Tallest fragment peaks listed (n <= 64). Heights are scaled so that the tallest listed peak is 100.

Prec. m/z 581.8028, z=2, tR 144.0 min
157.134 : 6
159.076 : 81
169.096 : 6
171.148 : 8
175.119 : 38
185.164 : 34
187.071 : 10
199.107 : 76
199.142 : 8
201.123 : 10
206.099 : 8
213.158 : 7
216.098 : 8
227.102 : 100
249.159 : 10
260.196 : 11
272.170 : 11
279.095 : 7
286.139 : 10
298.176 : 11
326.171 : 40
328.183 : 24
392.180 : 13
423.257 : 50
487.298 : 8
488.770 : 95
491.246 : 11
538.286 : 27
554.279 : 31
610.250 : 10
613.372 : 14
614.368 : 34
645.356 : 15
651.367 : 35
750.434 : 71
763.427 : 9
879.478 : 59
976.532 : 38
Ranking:
- DAPEVLDYLK, confident
Mods: none
Molecular formula: C53H83N11O18
Calculated mass: 1161.5918 Da
Error: -0.6 ppm
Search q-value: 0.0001
Source protein: Probable oligopeptidase (PA1304, Q9I440)
Position in protein: 25-34
Organism: Pseudomonas aeruginosa
Measured neutral mass: 1161.591 Da
Fragment assignments: {"a2": 159.08, "AP internal": 169.10, "VL-CO internal": 185.16, "b2": 187.07, "PE-CO internal": 199.11, "VL internal": 213.16, "PE internal": 227.10, "y2": 260.20, "DY internal": 279.10, "PEV internal": 326.17, "VLD internal": 328.18, "LDY internal": 392.18, "y3": 423.26, "y8++": 488.77, "VLDY internal": 491.25, "y4": 538.29, "PEVLD internal": 554.28, "y5": 651.37, "y6": 750.43, "y7": 879.48, "y8": 976.53}

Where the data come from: Origin (species): Pseudomonas aeruginosa PAO1. Recorded for this sample: material: cells; medium: M9 minimal medium; time: 16 h (mid-log phase). Proteins were cut into peptides with trypsin. Run on Q Exactive.